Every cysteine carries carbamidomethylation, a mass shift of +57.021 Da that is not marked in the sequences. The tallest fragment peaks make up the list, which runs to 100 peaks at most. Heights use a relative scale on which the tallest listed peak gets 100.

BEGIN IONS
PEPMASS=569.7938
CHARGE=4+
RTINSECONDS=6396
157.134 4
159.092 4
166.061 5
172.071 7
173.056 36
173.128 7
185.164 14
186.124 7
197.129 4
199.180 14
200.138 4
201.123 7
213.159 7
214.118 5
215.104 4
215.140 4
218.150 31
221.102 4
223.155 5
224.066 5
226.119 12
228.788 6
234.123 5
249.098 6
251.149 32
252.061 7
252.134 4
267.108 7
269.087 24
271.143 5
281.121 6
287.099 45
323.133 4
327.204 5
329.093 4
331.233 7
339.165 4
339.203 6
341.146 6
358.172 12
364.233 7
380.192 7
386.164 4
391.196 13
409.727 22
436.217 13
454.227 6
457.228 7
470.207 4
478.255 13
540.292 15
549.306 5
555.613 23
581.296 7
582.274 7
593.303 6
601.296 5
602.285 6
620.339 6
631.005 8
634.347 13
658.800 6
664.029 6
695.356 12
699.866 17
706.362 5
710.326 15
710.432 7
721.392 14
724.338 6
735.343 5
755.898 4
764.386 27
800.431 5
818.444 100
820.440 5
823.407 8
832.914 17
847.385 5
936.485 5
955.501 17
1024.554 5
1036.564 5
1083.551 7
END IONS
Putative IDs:
1. DGNVLLHEMAIQHPTASMIAK (99%)
Chemical formula: C98H162N28O30S2
Monoisotopic mass: 2275.1453 Da
Precursor mass error: +0.3 ppm
Cleavages seen: 16 of 20
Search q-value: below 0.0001
Source protein: T-complex protein 1 subunit zeta (cct-6, P46550)
Position in protein: 59-79
Protein's organism: Caenorhabditis elegans
Measured neutral mass: 2275.146 Da
What each peak is: {"y2": 218.15, "y3": 331.23, "y5": 549.31, "y6": 620.34, "y7": 721.39, "y8": 818.44, "y8++": 409.73, "y9": 955.50, "y9++": 478.26, "y10": 1083.55, "y12++": 634.35, "y13++": 699.87, "y14++": 764.39, "y15++": 832.91, "y15+++": 555.61, "y16+++": 593.30, "y17+++": 631.01, "y18+++": 664.03, "b2": 173.06, "b3": 287.10, "b4": 386.16, "y2-H2O": 200.14, "y2-NH3": 201.12, "y8-H2O": 800.43, "b3-H2O": 269.09, "a4": 358.17, "int(GN)": 172.07, "int(VL-CO)": 185.16, "int(NV-CO)": 186.12, "int(VL)": 213.16, "int(NV)": 214.12, "int(LH-CO)": 223.16, "int(HE-H2O)": 249.10, "int(LH)": 251.15, "int(HE)": 267.11, "int(NVL)": 327.20, "int(LLH)": 364.23, "int(LHE)": 380.19}

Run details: The sample originates from Caenorhabditis elegans. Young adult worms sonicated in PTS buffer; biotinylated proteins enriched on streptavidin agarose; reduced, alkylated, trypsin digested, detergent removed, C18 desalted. Experimental condition: material: whole animals, neuronal proteins labelled by TurboID; genotype: pan-neuronal pkc-1(A160E) gain of function; pan-neuronal TurboID; time: young adult; extract: streptavidin-enriched proteins, total peptides. Digestion was done with trypsin. Fragment spectra were generated by HCD and measured on Q Exactive HF.